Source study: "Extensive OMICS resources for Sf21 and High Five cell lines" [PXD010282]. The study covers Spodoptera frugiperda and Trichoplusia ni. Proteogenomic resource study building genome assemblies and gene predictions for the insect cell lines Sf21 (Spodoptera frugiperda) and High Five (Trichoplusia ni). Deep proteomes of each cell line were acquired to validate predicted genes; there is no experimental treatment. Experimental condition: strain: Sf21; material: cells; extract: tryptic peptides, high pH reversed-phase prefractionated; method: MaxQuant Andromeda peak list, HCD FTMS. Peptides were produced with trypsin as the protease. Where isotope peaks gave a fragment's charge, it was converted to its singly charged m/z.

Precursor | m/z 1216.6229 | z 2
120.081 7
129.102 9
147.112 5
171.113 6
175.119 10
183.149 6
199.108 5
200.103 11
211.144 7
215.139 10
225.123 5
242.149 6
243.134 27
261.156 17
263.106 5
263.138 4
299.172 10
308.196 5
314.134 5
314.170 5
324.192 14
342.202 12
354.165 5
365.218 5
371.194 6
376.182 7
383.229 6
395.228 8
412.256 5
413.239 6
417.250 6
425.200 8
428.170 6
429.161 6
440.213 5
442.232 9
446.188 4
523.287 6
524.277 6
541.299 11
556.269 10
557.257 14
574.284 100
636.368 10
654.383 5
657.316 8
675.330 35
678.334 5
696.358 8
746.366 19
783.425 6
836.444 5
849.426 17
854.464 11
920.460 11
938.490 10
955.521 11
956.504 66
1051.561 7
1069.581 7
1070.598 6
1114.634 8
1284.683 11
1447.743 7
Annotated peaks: y1 +K 147.112; y2 +N 261.156; y3 +D 376.182; y5 +PT 574.284; y6 +T 675.330; y7 +A 746.366; y9 +PL 956.504; y10 +L 1069.581; y12 +SQ 1284.683; y13 +Y 1447.743; b2 +EL 243.134; b3 +V 342.202; b4 +A 413.239; b5 +Q 541.299; b6 +L 654.383; b7 +E 783.425; b8 +A 854.464; y1-H2O 129.102; y5-H2O 556.269; y5-NH3 557.257; y6-H2O 657.316; y9-H2O 938.490; b2-H2O 225.123; b3-H2O 324.192; b4-H2O 395.228; b5-H2O 523.287; b5-NH3 524.277; b6-H2O 636.368; b8-H2O 836.444; a2 215.139; VA internal 171.113; LP-CO internal 183.149; TP internal 199.108; AQ internal 200.103; LP internal 211.144; QL internal 242.149; VAQ internal 299.172; PTD internal 314.134; LEA internal 314.170; QLE internal 371.194; PLAT internal 383.229; LVAQ internal 412.256; AQLE internal 442.232
Putative peptide: ELVAQLEAMYSQLPLATPTDNK, 99%
Modifications: none | Calculated mass: 2431.2305 Da | Error: +0.3 ppm | Matched intensity: 79% | Bonds covered: 17 of 21 | Taxon: Spodoptera frugiperda | Measured neutral mass: 2431.231 Da | Order not fixed by the main ion series: E1-L2, S11-Q12, P14-L15, P18-T19